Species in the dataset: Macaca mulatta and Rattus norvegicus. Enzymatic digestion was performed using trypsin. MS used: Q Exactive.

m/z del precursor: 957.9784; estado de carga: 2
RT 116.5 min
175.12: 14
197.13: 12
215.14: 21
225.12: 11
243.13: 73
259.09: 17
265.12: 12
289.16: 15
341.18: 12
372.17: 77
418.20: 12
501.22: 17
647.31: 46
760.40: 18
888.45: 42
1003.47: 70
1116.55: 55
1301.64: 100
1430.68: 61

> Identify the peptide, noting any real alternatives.
  IEELEGQLDQLTQENR: 0.99

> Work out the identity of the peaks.
175.12: y1 | 289.16: y2 | 418.20: y3 | 647.31: y5 | 760.40: y6 | 888.45: y7 | 1003.47: y8 | 1116.55: y9 | 1301.64: y11 | 1430.68: y12 | 243.13: b2 | 372.17: b3 | 225.12: b2-H2O | 215.14: a2 | 259.09: internal EE | 501.22: internal EELE

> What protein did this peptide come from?
IQ motif and Sec7 domain ArfGEF 2 (IQSEC2, A0A1D5QE91, Macaca mulatta), residues 44 to 59 (not unique: other genes encoding it, 1).

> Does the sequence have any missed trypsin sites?
Zero missed sites.

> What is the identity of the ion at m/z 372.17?
m/z 372.17 = b3; the first 3 residues (IEE), charge 1+.

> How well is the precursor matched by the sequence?
Referenced to the computed m/z of 957.9738, the error is +4.8 ppm.